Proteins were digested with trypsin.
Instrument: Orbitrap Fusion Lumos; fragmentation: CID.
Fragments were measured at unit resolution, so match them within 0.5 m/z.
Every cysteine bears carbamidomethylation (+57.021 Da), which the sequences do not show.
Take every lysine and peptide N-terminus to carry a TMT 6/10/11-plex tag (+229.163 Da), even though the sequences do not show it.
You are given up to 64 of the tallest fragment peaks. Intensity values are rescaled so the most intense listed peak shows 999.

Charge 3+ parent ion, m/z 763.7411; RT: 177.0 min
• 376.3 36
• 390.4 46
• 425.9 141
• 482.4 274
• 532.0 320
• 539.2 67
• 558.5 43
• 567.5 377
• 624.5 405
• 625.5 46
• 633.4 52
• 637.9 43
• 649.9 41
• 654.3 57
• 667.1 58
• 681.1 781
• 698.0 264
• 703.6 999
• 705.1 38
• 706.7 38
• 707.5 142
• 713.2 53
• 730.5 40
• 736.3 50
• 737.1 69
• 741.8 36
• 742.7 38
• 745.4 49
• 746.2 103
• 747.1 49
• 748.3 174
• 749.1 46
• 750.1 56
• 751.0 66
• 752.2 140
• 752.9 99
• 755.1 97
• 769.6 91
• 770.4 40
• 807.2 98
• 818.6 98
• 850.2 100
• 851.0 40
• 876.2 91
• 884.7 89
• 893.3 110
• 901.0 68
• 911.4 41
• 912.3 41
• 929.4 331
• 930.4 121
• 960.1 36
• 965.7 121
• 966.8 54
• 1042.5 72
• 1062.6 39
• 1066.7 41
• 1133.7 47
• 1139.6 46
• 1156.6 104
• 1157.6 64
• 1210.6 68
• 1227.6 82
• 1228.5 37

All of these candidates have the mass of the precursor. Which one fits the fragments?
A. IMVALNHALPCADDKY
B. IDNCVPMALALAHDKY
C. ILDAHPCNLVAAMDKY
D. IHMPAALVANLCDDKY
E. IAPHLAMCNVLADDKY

D. Matched b and y ions stand at 6 for A, 5 for B, 8 for C, 19 for D and 6 for E.

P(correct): 99%
Fragment ions:
539.2  y(2)
654.3  y(3)
769.6  y(4)
929.4  y(5)
1042.5  y(6)
1156.6  y(7)
1227.6  y(8)
425.9  b(6)^2
482.4  b(7)^2
1062.6  b(8)
532.0  b(8)^2
1133.7  b(9)
567.5  b(9)^2
624.5  b(10)^2
681.1  b(11)^2
818.6  b(13)^2
876.2  b(14)^2
703.6  b(15)^3
911.4  y(5)-H2O
752.2  b(12)-H2O^2
770.4  y(4) M+1
930.4  y(5) M+1
1157.6  y(7) M+1
1228.5  y(8) M+1